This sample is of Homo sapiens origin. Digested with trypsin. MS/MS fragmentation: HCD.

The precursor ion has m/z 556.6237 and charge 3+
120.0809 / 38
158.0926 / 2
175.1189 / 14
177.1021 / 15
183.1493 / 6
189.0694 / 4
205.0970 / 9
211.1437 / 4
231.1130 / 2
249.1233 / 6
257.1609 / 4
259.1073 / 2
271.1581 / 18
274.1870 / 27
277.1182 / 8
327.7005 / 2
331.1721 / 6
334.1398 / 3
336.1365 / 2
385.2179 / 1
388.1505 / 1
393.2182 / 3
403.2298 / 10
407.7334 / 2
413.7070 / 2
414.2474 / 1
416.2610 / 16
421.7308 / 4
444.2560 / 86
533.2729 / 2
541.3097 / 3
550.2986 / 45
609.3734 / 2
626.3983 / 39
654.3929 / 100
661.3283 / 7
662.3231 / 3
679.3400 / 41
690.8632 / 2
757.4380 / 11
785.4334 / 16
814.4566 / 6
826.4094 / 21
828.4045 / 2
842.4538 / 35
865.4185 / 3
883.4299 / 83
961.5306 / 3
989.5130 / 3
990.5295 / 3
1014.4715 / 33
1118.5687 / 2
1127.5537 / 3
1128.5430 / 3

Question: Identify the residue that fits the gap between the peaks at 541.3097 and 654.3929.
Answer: Delta = 113.0832; match: leucine or isoleucine (L/I) (residue mass 113.0841).

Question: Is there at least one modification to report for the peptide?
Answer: Modifications to report: none.

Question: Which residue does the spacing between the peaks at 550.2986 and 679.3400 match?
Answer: The gap is 129.0414, which matches glutamate (E), residue mass 129.0426.

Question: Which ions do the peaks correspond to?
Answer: y1+ (175.1189); y2+ (274.1870); y3+ (403.2298); y4+ (550.2986); y5+ (679.3400); y6+ (826.4094); y6++ (413.7070); y7+ (883.4299); y8+ (1014.4715); y9+ (1127.5537); b3+ (331.1721); b4+ (444.2560); b5+ (541.3097); b5++ (271.1581); b6+ (654.3929); b6++ (327.7005); b7+ (785.4334); b7++ (393.2182); b8+ (842.4538); b8++ (421.7308); b10+ (1118.5687); y1-NH3+ (158.0926); y2-NH3+ (257.1609); y3-H2O+ (385.2179); y4-NH3+ (533.2729); y5-H2O+ (661.3283); y7-H2O+ (865.4185); a4+ (416.2610); a6+ (626.3983); a7+ (757.4380); a8+ (814.4566); int GF-CO (177.1021); int IP-CO (183.1493); int MG (189.0694); int GF (205.0970); int IP (211.1437); int FE-CO (249.1233); int FE-H2O (259.1073); int FE (277.1182); int GFE (334.1398); int MGF (336.1365); F immonium (120.0809)

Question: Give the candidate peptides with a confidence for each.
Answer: {"RSSIPLMGFEFEVR": "very high"}

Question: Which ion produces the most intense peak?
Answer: The signal at m/z 654.3929 corresponds to b6+, namely the first 6 residues (RSSIPL), charge 1+.